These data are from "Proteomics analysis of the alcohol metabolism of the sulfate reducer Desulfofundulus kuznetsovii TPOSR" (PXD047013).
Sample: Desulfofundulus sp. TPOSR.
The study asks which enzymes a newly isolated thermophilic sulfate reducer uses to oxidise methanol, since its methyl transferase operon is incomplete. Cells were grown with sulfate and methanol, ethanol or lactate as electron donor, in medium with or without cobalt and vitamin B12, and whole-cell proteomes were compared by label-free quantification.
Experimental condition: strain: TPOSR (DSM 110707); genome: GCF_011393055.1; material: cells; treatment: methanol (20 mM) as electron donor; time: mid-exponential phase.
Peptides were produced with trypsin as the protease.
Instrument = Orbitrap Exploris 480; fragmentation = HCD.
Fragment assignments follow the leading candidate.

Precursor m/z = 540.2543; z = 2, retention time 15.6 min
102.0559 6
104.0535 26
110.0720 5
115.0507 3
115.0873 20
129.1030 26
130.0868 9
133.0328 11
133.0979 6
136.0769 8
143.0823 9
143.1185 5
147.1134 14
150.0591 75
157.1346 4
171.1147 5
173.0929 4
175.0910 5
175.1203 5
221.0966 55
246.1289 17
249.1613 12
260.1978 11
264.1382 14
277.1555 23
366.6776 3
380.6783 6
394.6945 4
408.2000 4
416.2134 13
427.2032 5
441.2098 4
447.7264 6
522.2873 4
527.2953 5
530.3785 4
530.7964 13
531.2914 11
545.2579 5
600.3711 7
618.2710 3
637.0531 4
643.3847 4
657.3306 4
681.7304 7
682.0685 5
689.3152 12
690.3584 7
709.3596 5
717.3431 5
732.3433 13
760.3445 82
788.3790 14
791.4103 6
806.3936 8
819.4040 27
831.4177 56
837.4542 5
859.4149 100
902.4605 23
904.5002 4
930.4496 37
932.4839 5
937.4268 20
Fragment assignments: 150.0591 -> y1; 221.0966 -> y2; 806.3936 -> y8; 937.4268 -> y9; 143.0823 -> b2; 545.2579 -> b5; 760.3445 -> b8; 380.6783 -> b8 2+; 859.4149 -> b9; 930.4496 -> b10; 788.3790 -> y8-H2O; 394.6945 -> y8-H2O 2+; 115.0873 -> a2; 246.1289 -> a3; 831.4177 -> a9; 902.4605 -> a10; 143.1185 -> int. AV-CO; 171.1147 -> int. AV; 104.0535 -> Imm-M
Leading candidate: AAMDRSGAVAM
Assignment confidence: 0.99
Modifications: none
Backbone bonds with an ion: 6 of 10
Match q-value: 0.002
Residues the ladder does not order: D4-R5, S6-A8